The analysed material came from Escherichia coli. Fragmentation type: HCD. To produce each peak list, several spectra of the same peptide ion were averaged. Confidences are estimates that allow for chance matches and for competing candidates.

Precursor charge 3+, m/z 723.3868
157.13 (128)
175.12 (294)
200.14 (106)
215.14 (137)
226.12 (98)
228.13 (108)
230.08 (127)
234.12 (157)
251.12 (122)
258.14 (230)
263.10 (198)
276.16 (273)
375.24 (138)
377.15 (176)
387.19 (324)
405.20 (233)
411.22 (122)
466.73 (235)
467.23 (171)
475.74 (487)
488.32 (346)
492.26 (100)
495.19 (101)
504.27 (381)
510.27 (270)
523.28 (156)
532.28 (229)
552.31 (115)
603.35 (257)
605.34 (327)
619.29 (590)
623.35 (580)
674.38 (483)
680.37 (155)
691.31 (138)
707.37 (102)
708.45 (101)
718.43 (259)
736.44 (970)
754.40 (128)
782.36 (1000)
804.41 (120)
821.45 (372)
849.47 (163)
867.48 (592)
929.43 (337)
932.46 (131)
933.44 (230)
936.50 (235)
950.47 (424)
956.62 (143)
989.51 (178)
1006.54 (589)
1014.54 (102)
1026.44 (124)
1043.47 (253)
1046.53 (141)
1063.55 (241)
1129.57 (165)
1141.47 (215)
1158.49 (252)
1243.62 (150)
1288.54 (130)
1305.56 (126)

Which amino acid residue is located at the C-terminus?
R (arginine).

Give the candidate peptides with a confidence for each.
QVQHSQLELVANFADISLR, probability 99%

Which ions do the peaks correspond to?
175.12 -> y1, 375.24 -> y3, 488.32 -> y4, 603.35 -> y5, 674.38 -> y6, 1006.54 -> y9, 228.13 -> b2, 411.22 -> b7++, 950.47 -> b8, 475.74 -> b8++, 1063.55 -> b9, 532.28 -> b9++, 989.51 -> y9-NH3, 691.31 -> b6-NH3, 804.41 -> b7-NH3, 932.46 -> b8-H2O, 933.44 -> b8-NH3, 466.73 -> b8-H2O++, 467.23 -> b8-NH3++, 1046.53 -> b9-NH3, 523.28 -> b9-H2O++, 200.14 -> a2, 387.19 -> internal ADIS